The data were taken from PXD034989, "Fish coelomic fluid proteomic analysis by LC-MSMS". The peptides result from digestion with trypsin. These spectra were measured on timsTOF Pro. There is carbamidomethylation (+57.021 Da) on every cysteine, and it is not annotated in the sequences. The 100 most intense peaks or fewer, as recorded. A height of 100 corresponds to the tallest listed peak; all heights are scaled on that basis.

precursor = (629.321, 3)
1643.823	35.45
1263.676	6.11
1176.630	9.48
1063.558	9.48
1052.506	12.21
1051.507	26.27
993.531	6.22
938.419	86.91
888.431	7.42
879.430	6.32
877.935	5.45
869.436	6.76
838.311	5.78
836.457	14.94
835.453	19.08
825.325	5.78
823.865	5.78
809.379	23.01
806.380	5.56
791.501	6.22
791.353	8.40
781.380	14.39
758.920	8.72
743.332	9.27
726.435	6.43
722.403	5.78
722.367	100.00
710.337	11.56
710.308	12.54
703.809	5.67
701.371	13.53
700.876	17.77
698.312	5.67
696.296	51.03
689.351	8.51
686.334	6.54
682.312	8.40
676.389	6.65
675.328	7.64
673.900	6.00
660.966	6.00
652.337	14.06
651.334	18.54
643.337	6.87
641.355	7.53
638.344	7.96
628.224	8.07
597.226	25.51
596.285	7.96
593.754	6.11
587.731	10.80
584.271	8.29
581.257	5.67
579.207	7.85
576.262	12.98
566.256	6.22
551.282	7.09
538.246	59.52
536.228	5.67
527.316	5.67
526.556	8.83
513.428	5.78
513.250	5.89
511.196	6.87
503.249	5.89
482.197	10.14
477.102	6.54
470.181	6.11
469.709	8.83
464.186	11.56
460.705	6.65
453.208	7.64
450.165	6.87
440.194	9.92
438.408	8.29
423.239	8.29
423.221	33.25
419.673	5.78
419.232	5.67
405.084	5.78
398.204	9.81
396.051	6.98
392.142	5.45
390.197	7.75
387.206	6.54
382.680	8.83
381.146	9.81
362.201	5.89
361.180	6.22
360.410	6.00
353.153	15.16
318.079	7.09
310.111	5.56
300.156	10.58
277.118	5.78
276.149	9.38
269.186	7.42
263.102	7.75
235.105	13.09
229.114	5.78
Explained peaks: {"423.221": "y3 +FEK", "538.246": "y4 +D", "651.334": "y5 +L", "722.367": "y6 +A", "835.453": "y7 +L", "1063.558": "y9 +DL", "1176.630": "y10 +L", "1263.676": "y11 +S", "700.876": "y12++ +H", "1643.823": "y15 +AGD", "710.308": "b7", "938.419": "b9 +LD", "469.709": "b9++", "1051.507": "b10 +L", "877.935": "y16-H2O++", "460.705": "b9-H2O++", "682.312": "a7", "235.105": "internal DF-CO", "263.102": "internal DF", "277.118": "internal FE", "300.156": "internal ALD", "310.111": "internal GDH", "392.142": "internal DFE", "453.208": "internal DHSL", "652.337": "y5 M+1", "701.371": "y12++ M+1", "836.457": "y7 M+1", "1052.506": "b10 M+1"}
Sequence: LEAGDHSLDLLALDFEK (prob. 99%)
Monoisotopic mass: 1884.9469 Da; Share of listed intensity explained: 48%; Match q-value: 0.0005; Residues the ladder does not order: L1-E2, A3-D5, F15-K17